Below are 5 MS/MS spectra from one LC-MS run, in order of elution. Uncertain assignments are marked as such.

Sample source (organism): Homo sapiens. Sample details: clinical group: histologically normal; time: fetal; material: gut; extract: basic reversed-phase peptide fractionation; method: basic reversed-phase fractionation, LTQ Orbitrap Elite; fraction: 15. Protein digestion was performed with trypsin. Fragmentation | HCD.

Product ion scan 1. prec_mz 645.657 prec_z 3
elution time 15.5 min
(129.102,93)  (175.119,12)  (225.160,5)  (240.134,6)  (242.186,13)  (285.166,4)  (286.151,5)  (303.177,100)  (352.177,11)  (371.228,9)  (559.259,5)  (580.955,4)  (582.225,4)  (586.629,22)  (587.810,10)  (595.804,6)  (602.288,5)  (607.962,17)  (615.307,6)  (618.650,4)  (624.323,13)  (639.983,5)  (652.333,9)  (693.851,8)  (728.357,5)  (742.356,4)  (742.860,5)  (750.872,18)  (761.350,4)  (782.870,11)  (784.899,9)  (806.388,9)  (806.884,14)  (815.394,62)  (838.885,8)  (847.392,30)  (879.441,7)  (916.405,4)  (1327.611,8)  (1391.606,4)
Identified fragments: 175.119 = y1; 303.177 = y2; 352.177 = y5++; 587.810 = y9++; 652.333 = y10++; 782.870 = y12++; 847.392 = y13++; 607.962 = y14+++; 242.186 = b2; 371.228 = b3; 761.350 = b6; 285.166 = y2-H2O; 286.151 = y2-NH3; 916.405 = y7-NH3; 815.394 = y13-CH4SO++; 838.885 = y13-NH3++; 225.160 = b2-NH3; 750.872 = b12-NH3++; 624.323 = p-CH4SO+++; 639.983 = p-NH3+++
Proposed sequence: LKENM[Oxidation]EKLTEERDQR [99%]
Modifications: oxidation on M5; Elemental formula: C78H135N25O30S; Neutral mass: 1933.949 Da; Residues the ladder does not order: N4-M5, K7-E10, E11-D13

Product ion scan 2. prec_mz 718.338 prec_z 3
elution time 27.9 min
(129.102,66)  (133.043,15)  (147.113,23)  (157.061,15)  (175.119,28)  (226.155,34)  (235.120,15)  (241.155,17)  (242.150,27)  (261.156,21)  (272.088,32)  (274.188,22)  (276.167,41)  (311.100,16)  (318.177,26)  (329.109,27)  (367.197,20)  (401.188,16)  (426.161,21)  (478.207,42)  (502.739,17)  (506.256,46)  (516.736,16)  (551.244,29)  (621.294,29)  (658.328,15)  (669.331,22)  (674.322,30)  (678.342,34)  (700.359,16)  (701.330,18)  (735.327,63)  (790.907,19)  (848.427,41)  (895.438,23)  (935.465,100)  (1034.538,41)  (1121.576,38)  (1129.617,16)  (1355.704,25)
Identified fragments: 175.119 = y1; 276.167 = y2; 506.256 = y4; 621.294 = y5; 735.327 = y6; 848.427 = y7; 678.342 = y12++; 790.907 = y14++; 516.736 = b9++; 669.331 = y12-H2O++; 551.244 = b10-H2O++; 701.330 = b13-NH3++
Proposed sequence: [Carbamyl]-Q[Deamidated]DGPMPKPHSVSLNDTETR [75%] or [Carbamyl]-QDGPMPKPHSVSLNDTETR isolated at M+1 [25%]
Neutral mass: 2151.992 Da

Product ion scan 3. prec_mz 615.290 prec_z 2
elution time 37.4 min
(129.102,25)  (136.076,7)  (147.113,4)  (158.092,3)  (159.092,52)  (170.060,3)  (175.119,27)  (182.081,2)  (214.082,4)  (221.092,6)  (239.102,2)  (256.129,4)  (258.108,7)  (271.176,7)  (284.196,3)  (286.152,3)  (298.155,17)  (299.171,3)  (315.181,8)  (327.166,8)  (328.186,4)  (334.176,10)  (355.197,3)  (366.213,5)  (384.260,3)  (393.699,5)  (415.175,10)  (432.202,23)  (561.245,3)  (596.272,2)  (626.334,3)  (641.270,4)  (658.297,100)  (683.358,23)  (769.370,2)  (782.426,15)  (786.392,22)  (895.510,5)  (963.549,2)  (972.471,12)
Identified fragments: 175.119 = y1; 432.202 = y3; 561.245 = y4; 658.297 = y5; 786.392 = y6; 393.699 = y6++; 972.471 = y7; 258.108 = b2; 158.092 = y1-NH3; 415.175 = y3-NH3; 641.270 = y5-NH3; 769.370 = y6-NH3; 286.152 = int(VW); 315.181 = int(WK); 355.197 = int(KPE); 159.092 = imm W
Proposed sequence: [Carbamyl]-DVWKPEPC[Carbamidomethyl]R [99%]
Modifications: carbamylation on the N-terminus and carbamidomethylation on C8; Elemental formula: C53H80N16O16S; Neutral mass: 1228.565 Da; Residues the ladder does not order: D1-V2, P7-C8

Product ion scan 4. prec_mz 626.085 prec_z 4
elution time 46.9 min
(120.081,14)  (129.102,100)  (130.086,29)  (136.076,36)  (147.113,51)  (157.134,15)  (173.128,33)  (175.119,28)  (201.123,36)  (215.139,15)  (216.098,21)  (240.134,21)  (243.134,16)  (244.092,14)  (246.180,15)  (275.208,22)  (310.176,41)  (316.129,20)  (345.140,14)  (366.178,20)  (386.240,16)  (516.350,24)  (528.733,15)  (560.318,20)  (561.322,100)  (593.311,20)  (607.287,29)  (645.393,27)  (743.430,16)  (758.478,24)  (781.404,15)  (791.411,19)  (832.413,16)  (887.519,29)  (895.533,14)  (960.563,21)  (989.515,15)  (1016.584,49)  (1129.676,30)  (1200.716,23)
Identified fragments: 147.113 = y1; 275.208 = y2; 516.350 = y4; 645.393 = y5; 758.478 = y6; 887.519 = y7; 201.123 = b2; 129.102 = y1-H2O; 130.086 = y1-NH3; 386.240 = y3-NH3; 173.128 = a2; 345.140 = int(SQE)
Proposed sequence: ISQEKEQQESLALEELELQKK isolated at M+1 [90%]
Modifications: none; Elemental formula: C107H182N28O40; Neutral mass: 2500.311 Da (M+1 peak); Residues the ladder does not order: I1-S2, Q3-E14, L18-Q19

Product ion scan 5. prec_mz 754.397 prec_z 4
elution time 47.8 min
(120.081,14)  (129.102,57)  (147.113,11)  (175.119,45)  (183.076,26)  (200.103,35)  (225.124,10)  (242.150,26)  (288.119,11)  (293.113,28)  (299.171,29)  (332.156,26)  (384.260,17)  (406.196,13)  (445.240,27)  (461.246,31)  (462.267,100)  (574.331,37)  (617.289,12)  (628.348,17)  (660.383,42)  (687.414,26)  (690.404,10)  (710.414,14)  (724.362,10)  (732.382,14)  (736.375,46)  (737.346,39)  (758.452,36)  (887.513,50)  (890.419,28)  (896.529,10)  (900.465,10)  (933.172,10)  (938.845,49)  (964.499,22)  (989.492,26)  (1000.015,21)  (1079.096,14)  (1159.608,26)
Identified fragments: 175.119 = y1; 461.246 = y4; 574.331 = y5; 687.414 = y6; 758.452 = y7; 200.103 = b2; 183.076 = b2-NH3; 288.119 = int(SEA)
Proposed sequence: AQSEAEKLAKERQEAEEAKEALLQASR isolated at M+1 [60%]
Neutral mass: 3013.559 Da (M+1 peak)